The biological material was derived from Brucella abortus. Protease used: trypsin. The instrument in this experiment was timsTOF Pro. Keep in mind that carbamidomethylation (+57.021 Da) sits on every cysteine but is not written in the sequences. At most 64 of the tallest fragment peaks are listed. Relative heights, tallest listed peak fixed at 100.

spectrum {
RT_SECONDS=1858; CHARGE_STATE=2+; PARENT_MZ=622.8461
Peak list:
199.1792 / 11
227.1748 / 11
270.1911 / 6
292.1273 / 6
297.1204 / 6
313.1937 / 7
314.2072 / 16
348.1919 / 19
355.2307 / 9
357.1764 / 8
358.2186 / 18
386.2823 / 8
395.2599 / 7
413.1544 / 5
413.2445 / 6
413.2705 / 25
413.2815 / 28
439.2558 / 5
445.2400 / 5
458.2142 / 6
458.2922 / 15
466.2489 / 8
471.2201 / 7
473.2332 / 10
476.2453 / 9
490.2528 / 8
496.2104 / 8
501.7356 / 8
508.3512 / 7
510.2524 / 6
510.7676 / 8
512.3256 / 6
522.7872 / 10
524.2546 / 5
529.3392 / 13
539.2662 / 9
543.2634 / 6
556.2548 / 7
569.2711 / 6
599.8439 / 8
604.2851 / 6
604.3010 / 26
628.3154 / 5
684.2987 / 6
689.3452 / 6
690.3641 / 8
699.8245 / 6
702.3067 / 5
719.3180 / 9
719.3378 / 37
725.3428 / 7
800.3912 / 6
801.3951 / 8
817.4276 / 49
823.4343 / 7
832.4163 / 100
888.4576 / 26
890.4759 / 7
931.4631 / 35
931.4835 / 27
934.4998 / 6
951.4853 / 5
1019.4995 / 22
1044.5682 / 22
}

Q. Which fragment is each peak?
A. [(832.4163, "y8"), (719.3378, "y7"), (931.4835, "y9"), (604.3010, "y6"), (413.2705, "b4"), (1044.5682, "y10"), (348.1919, "y4"), (314.2072, "b3"), (522.7872, "y10²⁺"), (476.2453, "y5"), (357.1764, "int LDQ"), (466.2489, "y9²⁺"), (395.2599, "b4-H2O"), (508.3512, "b5-H2O"), (702.3067, "y7-NH3")]

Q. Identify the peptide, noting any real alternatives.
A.
#1 SLLVLDQQGGSK (99%)
Another precursor seems to contribute: LLMAQCAPTIK, 2+, precursor 623.34. Ions: b2 227.1748, b3 358.2186, y7 817.4276, y8 888.4576, y9 1019.4995